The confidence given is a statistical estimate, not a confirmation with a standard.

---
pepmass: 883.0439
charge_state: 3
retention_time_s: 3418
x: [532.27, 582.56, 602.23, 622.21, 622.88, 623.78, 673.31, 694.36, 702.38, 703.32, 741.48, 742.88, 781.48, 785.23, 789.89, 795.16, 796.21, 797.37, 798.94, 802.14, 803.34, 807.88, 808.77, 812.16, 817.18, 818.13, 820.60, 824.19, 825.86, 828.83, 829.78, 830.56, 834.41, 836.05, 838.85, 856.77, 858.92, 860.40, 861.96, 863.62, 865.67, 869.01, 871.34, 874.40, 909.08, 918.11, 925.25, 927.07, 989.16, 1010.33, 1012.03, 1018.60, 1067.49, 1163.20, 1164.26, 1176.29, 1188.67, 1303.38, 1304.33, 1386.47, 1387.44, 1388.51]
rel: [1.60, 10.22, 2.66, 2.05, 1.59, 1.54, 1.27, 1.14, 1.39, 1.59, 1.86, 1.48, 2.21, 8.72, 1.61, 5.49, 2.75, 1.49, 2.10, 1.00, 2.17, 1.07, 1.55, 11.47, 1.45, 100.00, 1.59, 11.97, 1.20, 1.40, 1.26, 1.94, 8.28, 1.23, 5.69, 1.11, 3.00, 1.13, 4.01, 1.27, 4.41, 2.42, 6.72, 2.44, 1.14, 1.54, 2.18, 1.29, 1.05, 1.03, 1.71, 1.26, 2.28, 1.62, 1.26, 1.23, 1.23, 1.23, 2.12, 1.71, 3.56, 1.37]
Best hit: [+229.1629]-GSDYSWSYQT[+79.9663]PPSSPSTTM[+15.9949]SR (35%); or [+229.1629]-GSDYSWSYQTPPSS[+79.9663]PSTTM[+15.9949]SR (25%); or [+229.1629]-GSDYSWSYQTPPS[+79.9663]SPSTTM[+15.9949]SR (10%)
The doubt is over which residue is modified.
Measured neutral mass: 2646.110 Da
Interpreted peaks, assuming the first:
582.56  y11²⁺
818.13  y14²⁺
834.41  b13-H3PO4²⁺
861.96  y15²⁺
874.40  b13-H2O²⁺
925.25  b6

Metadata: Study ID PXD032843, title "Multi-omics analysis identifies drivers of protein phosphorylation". Sample origin: Mus musculus. The study asks which genetic factors drive protein phosphorylation across genetically diverse mice. Heart, kidney and liver from one male and one female mouse of each of 58 Collaborative Cross strains were profiled for proteins, phosphopeptides and transcripts. Phosphorylation QTL were mapped and mediation analysis identified kinases and other regulators. Each run is a TMT multiplex of many mice. Sample details: strain: Collaborative Cross strains (mixed in multiplex); material: liver; treatment: fasted 6 hours; extract: Fe-NTA phosphopeptide enrichment; multiplexed samples: male and female mice of 58 Collaborative Cross strains plus pooled reference. The protein sample was treated with trypsin for digestion. Fragmentation used: CID. MS2 resolution: low (0.5 m/z tolerance).